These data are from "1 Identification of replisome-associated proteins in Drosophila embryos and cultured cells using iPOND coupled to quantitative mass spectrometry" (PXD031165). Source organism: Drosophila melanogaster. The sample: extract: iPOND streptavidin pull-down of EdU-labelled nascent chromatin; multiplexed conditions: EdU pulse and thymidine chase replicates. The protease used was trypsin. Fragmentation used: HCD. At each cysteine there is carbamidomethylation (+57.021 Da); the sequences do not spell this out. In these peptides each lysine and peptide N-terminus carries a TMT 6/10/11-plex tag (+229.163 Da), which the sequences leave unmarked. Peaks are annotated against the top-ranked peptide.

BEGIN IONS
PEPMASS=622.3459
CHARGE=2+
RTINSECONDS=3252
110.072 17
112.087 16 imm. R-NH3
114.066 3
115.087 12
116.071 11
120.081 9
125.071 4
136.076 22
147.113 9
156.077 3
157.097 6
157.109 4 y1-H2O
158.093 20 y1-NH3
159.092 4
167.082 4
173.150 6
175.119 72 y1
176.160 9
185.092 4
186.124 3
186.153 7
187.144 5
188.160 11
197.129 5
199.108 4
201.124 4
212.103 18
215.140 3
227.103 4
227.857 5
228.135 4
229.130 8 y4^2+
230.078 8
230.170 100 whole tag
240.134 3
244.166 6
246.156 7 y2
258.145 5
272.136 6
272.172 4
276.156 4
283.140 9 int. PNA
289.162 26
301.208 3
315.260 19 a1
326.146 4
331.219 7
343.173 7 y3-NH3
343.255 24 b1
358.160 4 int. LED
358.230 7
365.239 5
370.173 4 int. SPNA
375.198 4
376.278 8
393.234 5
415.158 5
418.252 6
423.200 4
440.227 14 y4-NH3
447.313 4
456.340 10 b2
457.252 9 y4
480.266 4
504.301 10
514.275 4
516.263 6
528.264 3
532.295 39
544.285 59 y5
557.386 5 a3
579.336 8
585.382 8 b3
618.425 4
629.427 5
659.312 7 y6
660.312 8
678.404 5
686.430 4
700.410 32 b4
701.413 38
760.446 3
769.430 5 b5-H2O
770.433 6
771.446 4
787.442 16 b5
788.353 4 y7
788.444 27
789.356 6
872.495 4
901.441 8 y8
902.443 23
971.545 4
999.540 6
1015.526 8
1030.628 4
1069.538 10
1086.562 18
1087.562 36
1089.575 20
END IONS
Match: ILEDSPNAR (0.99)
Modified residues: only the fixed ones | Elemental formula: C50[13C]4H91N14[15N]O18 | Error: +0.1 ppm | Intensity explained: 43% | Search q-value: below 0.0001 | Observed mass: 1242.677 Da